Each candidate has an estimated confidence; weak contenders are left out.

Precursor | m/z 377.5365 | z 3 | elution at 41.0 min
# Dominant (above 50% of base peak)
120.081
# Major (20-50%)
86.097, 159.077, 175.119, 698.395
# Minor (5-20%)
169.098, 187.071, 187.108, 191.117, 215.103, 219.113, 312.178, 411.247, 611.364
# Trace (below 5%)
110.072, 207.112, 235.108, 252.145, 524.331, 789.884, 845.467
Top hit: VDAFSSIVHR 0.99
Modifications: none
Elemental formula: C50H79N15O15
Error: -0.3 ppm
Bonds covered: 8 of 9
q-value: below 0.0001
Precursor neutral mass: 1129.588 Da
Fragment annotation: immonium L/I (86.097) | immonium H (110.072) | immonium F (120.081) | internal DA-CO (159.077) | y1 (175.119) | internal DA (187.071) | a2 (187.108) | internal AF-CO (191.117) | internal FS-CO (207.112) | b2 (215.103) | internal AF (219.113) | internal FS (235.108) | y2 (312.178) | y3 (411.247) | y4 (524.331) | y5 (611.364) | y6 (698.395) | y7 (845.467)

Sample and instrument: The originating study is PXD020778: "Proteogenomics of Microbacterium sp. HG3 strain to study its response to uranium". The sample under study is from Microbacterium sp. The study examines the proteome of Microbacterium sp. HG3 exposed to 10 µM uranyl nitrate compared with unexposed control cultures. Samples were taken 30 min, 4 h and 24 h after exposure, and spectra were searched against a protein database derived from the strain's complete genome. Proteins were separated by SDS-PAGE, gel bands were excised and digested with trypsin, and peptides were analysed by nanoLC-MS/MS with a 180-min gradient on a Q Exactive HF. Conditions of this sample: strain: HG3. Digestion protease: trypsin. MS/MS acquired on Q Exactive HF.